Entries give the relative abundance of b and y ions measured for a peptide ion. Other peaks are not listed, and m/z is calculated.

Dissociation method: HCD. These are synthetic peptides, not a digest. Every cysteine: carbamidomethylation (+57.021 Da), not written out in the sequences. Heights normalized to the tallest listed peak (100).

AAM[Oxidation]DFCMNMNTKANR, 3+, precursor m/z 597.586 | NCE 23
143.081(16) b2; 175.119(1) y1; 290.117(11) b3; 352.196(1) y6++; 360.199(4) y3
405.144(9) b4; 417.716(2) y7++; 474.738(10) y8++; 540.258(17) y9++; 552.212(7) b5
620.273(51) y10++; 693.807(47) y11++; 703.385(4) y6; 712.243(2) b6; 751.321(100) y12++
824.839(73) y13++; 860.357(2) y14++; 948.468(2) y8

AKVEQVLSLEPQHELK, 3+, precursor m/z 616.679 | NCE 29
147.113(7) y1; 200.139(20) b2; 260.197(8) y2; 299.208(6) b3; 328.192(1) b6++
376.208(37) y6++; 384.734(2) b7++; 389.239(3) y3; 428.250(12) b4; 497.272(4) y8++
526.298(12) y4; 540.788(8) y9++; 556.309(10) b5; 597.330(4) y10++; 597.840(1) b11++
654.357(4) y5; 655.377(27) b6; 710.893(5) y12++; 730.399(1) b13++; 751.410(100) y6
768.461(13) b7; 775.415(15) y13++; 794.920(7) b14++; 824.949(30) y14++; 851.462(4) b15++
855.493(23) b8; 880.452(20) y7; 968.578(15) b9; 993.536(13) y8; 1080.568(33) y9
1097.620(9) b10; 1193.652(11) y10; 1194.673(6) b11; 1292.721(4) y11; 1322.731(1) b12

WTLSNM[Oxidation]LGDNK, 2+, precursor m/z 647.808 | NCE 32
147.113(17) y1; 261.156(62) y2; 288.134(58) b2; 347.165(1) y6++; 376.183(19) y3
401.218(1) b3; 404.187(3) y7++; 433.204(79) y4; 447.703(1) y8++; 488.250(3) b4
504.245(6) y9++; 546.288(48) y5; 602.293(1) b5; 693.324(21) y6; 749.329(3) b6
807.367(32) y7; 894.399(100) y8; 1007.483(91) y9; 1108.530(49) y10

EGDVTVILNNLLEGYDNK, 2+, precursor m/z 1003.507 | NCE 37
147.113(13) y1; 187.071(10) b2; 261.156(73) y2; 302.098(100) b3; 376.183(41) y3
401.167(23) b4; 502.214(27) b5; 539.246(29) y4; 596.267(95) y5; 601.283(19) b6
725.310(70) y6; 838.394(45) y7; 951.478(16) y8; 1065.521(16) y9; 1179.564(25) y10
1292.648(23) y11; 1405.732(20) y12

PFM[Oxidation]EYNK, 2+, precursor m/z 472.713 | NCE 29
147.113(38) y1; 245.128(56) b2; 261.156(28) y2; 392.164(25) b3; 424.219(23) y3
521.206(34) b4; 553.262(31) y4; 684.270(13) b5; 700.297(76) y5; 798.313(9) b6
847.365(100) y6

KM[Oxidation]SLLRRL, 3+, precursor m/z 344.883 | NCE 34
132.102(33) y1; 222.656(3) y3++; 276.138(2) b2; 279.198(10) y4++; 288.203(8) y2
295.173(5) b5++; 335.740(21) y5++; 363.170(2) b3; 379.256(100) y6++; 452.773(59) y7++

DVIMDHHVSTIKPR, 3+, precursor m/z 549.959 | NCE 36
175.119(23) y1; 215.103(43) b2; 272.172(25) y2; 328.187(7) b3; 351.219(2) y6++
400.267(23) y3; 469.283(33) y8++; 513.351(12) y4; 537.812(49) y9++; 595.325(19) y10++
614.398(22) y5; 660.846(38) y11++; 701.430(100) y6; 717.388(50) y12++; 800.499(88) y7
848.372(3) b7; 937.558(65) y8; 1189.644(2) y10